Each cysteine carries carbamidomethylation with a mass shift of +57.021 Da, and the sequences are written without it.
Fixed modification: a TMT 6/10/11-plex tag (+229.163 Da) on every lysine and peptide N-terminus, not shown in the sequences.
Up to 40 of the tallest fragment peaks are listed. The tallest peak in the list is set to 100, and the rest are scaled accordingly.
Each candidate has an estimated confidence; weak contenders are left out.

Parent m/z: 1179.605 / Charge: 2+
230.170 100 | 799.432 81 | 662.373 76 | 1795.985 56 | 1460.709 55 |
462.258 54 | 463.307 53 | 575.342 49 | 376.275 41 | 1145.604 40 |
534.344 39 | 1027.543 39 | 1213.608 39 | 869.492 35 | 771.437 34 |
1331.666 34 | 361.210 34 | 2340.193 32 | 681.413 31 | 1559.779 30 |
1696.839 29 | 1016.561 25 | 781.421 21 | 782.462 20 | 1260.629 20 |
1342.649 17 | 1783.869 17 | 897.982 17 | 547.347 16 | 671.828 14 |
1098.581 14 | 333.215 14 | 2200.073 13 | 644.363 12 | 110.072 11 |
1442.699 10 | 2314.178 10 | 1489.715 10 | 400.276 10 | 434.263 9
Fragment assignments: 230.170 whole tag; 799.432 b5; 662.373 b4; 1460.709 y11; 462.258 b2; 463.307 y2; 575.342 b3; 376.275 y1; 1145.604 y8; 534.344 y3; 1027.543 b7; 1213.608 b9; 869.492 y6; 771.437 a5; 1331.666 y10; 361.210 b1; 681.413 y4; 1559.779 y12; 1696.839 y13; 1016.561 y7; 781.421 b5-H2O; 782.462 y5; 1260.629 y9; 1342.649 b10; 1783.869 y14; 547.347 a3; 671.828 b10++; 1098.581 b8; 333.215 a1; 644.363 b4-H2O; 110.072 H immonium; 1442.699 y11-H2O; 1489.715 b11; 434.263 a2
ID: MTLSHVEADEFSTFASK (prob. 99%)
Modifications: only the fixed ones
Formula: C99[13C]8H166N22[15N]2O33S
Share of listed intensity explained: 89%
Residues the ladder does not order: none

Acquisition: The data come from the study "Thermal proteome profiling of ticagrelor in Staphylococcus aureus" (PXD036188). Taxonomy: Staphylococcus aureus. Sample conditions: tmt mix: ticagrelor doses and temperatures (2D thermal proteome profiling). The digestion used trypsin. Acquired on Q Exactive.